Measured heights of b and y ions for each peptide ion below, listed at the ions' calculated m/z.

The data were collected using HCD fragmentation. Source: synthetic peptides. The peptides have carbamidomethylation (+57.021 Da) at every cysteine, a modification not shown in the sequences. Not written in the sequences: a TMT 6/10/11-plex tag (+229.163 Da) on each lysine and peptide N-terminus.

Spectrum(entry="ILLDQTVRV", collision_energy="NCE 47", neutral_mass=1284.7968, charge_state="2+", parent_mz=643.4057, productMz=np.array([118.086, 274.187, 343.254, 373.256, 456.338, 569.422, 602.362, 684.449, 717.389, 812.508, 830.473, 913.556, 943.557]), relInt=np.array([40, 250, 999, 60, 819, 420, 490, 819, 70, 200, 80, 80, 90]), annotation=["y1", "y2", "b1", "y3", "b2", "b3", "y5", "b4", "y6", "b5", "y7", "b6", "y8"])

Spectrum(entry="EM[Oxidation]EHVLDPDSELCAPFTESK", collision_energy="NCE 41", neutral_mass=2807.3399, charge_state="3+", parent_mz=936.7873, productMz=np.array([359.213, 376.276, 386.678, 436.213, 463.308, 469.263, 492.755, 506.248, 550.268, 592.350, 635.291, 656.308, 693.398, 699.824, 764.345, 772.350, 840.466, 871.418, 937.519, 984.502, 1008.556, 1099.529, 1168.587]), relInt=np.array([170, 649, 999, 320, 769, 40, 90, 70, 490, 380, 300, 60, 589, 30, 50, 410, 200, 180, 679, 80, 110, 200, 50]), annotation=["b1", "y1", "b4^2+", "b5^2+", "y2", "y6^2+", "b6^2+", "b2", "b7^2+", "y3", "b3", "b9^2+", "y4", "b10^2+", "b11^2+", "b4", "y5", "b5", "y6", "b6", "y7", "b7", "y8"])

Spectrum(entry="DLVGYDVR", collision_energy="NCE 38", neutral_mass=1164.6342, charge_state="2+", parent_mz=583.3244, productMz=np.array([175.119, 274.187, 345.197, 458.281, 557.350, 609.299, 614.371, 708.367, 777.434, 821.452, 892.461]), relInt=np.array([160, 999, 140, 120, 100, 20, 80, 10, 30, 50, 240]), annotation=["y1", "y2", "b1", "b2", "b3", "y5", "b4", "y6", "b5", "y7", "b6"])

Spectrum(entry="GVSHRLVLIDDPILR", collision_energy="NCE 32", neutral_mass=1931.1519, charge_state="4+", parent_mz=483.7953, productMz=np.array([175.119, 249.674, 288.203, 293.850, 307.187, 326.873, 364.568, 383.730, 386.260, 401.287, 440.272, 440.605, 478.947, 489.806, 498.340, 546.348, 602.890, 610.351, 613.367, 660.404, 717.917, 728.394, 841.478]), relInt=np.array([70, 320, 170, 20, 20, 80, 70, 40, 10, 190, 60, 100, 50, 440, 619, 999, 120, 10, 90, 230, 370, 140, 10]), annotation=["y1", "y4^2+", "y2", "b6^3+", "y5^2+", "b7^3+", "b8^3+", "b5^2+", "b2", "y3", "b6^2+", "b10^3+", "b11^3+", "b7^2+", "y4", "b8^2+", "b9^2+", "b4", "y5", "b10^2+", "b11^2+", "y6", "y7"])

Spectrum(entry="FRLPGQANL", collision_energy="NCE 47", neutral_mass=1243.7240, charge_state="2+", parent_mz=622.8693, productMz=np.array([132.102, 246.145, 317.182, 372.242, 377.239, 400.753, 464.782, 500.301, 533.340, 557.322, 599.315, 646.424, 712.399, 800.498, 868.500, 928.557]), relInt=np.array([280, 200, 40, 120, 879, 519, 999, 240, 839, 80, 360, 120, 40, 439, 80, 280]), annotation=["y1", "y2", "y3", "b4^2+", "b1", "b5^2+", "b6^2+", "b7^2+", "b2", "b8^2+", "y6", "b3", "y7", "b5", "y8", "b6"])

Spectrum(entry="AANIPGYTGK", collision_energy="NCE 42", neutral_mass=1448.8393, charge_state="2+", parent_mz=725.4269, productMz=np.array([301.207, 372.244, 376.276, 433.297, 486.287, 534.345, 599.371, 697.408, 753.446, 754.430, 851.482, 916.509, 964.567]), relInt=np.array([420, 390, 110, 170, 999, 130, 160, 50, 20, 70, 390, 10, 20]), annotation=["b1", "b2", "y1", "y2", "b3", "y3", "b4", "y4", "b6", "y5", "y6", "b7", "y7"])